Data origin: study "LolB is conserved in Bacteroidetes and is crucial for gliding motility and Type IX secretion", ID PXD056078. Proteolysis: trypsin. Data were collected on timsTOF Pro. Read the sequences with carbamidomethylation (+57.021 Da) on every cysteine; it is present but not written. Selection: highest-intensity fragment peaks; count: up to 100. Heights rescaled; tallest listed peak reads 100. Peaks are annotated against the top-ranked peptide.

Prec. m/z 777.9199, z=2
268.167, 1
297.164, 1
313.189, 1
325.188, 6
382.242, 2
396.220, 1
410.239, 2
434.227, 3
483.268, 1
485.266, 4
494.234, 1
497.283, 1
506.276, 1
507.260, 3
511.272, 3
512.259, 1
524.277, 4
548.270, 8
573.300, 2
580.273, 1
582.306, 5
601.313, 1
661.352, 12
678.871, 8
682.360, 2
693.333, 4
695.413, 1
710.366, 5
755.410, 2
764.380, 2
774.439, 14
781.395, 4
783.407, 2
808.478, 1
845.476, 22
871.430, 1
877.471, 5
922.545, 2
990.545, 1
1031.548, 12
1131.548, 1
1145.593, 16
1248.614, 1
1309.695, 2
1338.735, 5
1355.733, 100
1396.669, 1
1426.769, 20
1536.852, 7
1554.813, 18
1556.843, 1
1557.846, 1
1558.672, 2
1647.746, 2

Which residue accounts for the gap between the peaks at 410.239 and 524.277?
That is a gap of 114.038, so it matches asparagine (N) (residue mass 114.043).

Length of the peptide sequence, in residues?
Length: 15 residues.

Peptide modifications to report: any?
None to report.

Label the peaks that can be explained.
434.227 y4
548.270 y5
661.352 y6
774.439 y7
845.476 y8
1031.548 y9
1145.593 y10
573.300 y10(2+)
1355.733 y12
1426.769 y13
410.239 b5
524.277 b6
710.366 b7
781.395 b8
506.276 b6-18
507.260 b6-17
693.333 b7-17
764.380 b8-17
877.471 b9-17
990.545 b10-17
382.242 a5
325.188 internal-PIN
582.306 internal-PINWA

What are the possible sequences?
GAAPINWAIINGETK
Estimated confidence: 99%
Could also be: nothing close